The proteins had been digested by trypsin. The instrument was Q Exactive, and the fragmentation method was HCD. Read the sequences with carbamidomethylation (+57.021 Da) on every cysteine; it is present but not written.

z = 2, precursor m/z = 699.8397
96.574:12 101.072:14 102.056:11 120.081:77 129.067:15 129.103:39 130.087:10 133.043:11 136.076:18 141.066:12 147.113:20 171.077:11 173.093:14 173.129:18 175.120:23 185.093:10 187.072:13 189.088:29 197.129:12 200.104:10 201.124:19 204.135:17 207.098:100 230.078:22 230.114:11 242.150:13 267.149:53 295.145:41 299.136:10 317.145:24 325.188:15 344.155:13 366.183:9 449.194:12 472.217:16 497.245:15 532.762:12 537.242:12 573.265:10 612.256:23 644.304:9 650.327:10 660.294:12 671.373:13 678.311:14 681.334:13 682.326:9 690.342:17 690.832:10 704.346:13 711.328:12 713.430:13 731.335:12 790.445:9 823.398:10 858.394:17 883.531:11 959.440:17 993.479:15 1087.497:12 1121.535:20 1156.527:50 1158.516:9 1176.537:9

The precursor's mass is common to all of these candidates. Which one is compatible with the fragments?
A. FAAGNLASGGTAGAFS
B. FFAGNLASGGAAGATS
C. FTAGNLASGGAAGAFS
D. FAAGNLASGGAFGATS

Answer: B (FFAGNLASGGAAGATS). Matched ions (b and y): 0 for A, 8 for B, 0 for C and 2 for D.

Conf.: 99%
Fragment assignments: 207.098 -> y2, 120.081 -> imm F, 267.149 -> a2, 295.145 -> b2, 189.088 -> y2-H2O, 317.145 -> y4-H2O, 1121.535 -> b13, 959.440 -> y12-NH3, 129.067 -> int(AG), 993.479 -> b11, 173.093 -> int(AT), 101.072 -> int(AG-CO), 678.311 -> y9, 704.346 -> b7-NH3, 660.294 -> y9-H2O, 537.242 -> b5, 1087.497 -> y14-NH3, 731.335 -> y10-H2O, 230.114 -> int(GAT), 200.104 -> int(GAA), 690.832 -> precursor-H2O(2+), 650.327 -> b6, 573.265 -> y8-H2O, 366.183 -> b3